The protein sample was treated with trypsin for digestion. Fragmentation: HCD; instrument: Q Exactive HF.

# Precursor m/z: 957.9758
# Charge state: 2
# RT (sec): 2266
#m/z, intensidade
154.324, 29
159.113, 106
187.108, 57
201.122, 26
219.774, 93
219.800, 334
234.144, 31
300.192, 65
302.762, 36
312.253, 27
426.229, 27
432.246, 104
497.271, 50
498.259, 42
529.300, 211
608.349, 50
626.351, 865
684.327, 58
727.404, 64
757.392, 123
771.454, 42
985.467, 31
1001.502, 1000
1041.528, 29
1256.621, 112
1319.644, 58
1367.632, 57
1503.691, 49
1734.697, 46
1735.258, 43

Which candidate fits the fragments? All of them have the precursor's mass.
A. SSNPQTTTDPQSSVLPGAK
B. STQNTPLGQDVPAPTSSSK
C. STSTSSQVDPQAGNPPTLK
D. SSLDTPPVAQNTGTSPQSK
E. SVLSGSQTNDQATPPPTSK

Answer: E

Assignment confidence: high
Interpreted peaks:
mz,ion
159.113,a2
187.108,b2
201.122,int LS
234.144,y2
300.192,b3
426.229,b5-H2O
432.246,y4
529.300,y5
608.349,y6-H2O
626.351,y6
684.327,y13-NH3 2+
727.404,y7
1041.528,y10
1256.621,y12
1367.632,y13-NH3